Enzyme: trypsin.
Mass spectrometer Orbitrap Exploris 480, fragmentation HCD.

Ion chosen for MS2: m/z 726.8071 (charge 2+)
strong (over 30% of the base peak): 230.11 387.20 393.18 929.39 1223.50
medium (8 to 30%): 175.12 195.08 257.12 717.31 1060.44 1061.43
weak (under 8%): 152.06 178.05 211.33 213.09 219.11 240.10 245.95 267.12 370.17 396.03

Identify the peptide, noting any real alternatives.
1) TQYMPDQSDPDR [very strong]

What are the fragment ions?
175.12: y1, 213.09: b2-NH3, 230.11: b2, 370.17: y3-NH3, 387.20: y3, 393.18: b3, 717.31: y6, 929.39: y8, 1060.44: y9, 1223.50: y10

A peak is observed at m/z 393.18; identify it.
m/z 393.18 is assigned as b3, that is, the first 3 residues (TQY), charge 1+.

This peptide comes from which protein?
Protein ApaG (apaG, Q1LIH9), residues 12 to 23.

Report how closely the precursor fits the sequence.
m/z (calc) = 726.8066; error = +0.6 ppm.

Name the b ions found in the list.
b2 and b3.